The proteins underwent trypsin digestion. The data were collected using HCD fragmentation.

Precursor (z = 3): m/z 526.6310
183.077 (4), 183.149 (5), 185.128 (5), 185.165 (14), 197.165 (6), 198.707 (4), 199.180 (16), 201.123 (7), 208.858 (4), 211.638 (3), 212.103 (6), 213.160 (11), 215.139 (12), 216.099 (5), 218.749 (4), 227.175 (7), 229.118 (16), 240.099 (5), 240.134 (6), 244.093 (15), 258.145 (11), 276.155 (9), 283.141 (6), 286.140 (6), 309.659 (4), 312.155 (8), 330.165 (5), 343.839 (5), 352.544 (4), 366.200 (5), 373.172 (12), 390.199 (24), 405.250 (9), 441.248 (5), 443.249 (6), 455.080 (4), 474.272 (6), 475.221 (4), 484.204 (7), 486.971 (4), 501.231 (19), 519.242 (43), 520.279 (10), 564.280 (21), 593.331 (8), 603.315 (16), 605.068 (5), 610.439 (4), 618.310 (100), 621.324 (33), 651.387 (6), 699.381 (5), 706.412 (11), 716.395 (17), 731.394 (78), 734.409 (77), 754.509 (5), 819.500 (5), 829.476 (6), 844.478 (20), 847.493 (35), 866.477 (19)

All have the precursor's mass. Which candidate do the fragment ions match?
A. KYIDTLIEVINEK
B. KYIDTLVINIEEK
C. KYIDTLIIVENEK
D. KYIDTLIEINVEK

Option C. The counts of b and y ions that match are 11 for A, 7 for B, 14 for C and 10 for D.

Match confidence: 99%
Peak identities: 276.155 -> y2; 390.199 -> y3; 519.242 -> y4; 618.310 -> y5; 309.659 -> y5 2+; 731.394 -> y6; 366.200 -> y6 2+; 844.478 -> y7; 405.250 -> b3; 520.279 -> b4; 621.324 -> b5; 734.409 -> b6; 847.493 -> b7; 716.395 -> b12 2+; 258.145 -> y2-H2O; 373.172 -> y3-NH3; 501.231 -> y4-H2O; 603.315 -> b5-H2O; 829.476 -> b7-H2O; 593.331 -> a5; 706.412 -> a6; 819.500 -> a7; 185.165 -> internal-IV-CO; 199.180 -> internal-LI-CO; 201.123 -> internal-ID-CO; 213.160 -> internal-IV; 215.139 -> internal-TL; 216.099 -> internal-EN-CO; 227.175 -> internal-LI; 229.118 -> internal-ID; 244.093 -> internal-EN; 312.155 -> internal-IDT-H2O; 330.165 -> internal-IDT; 443.249 -> internal-IDTL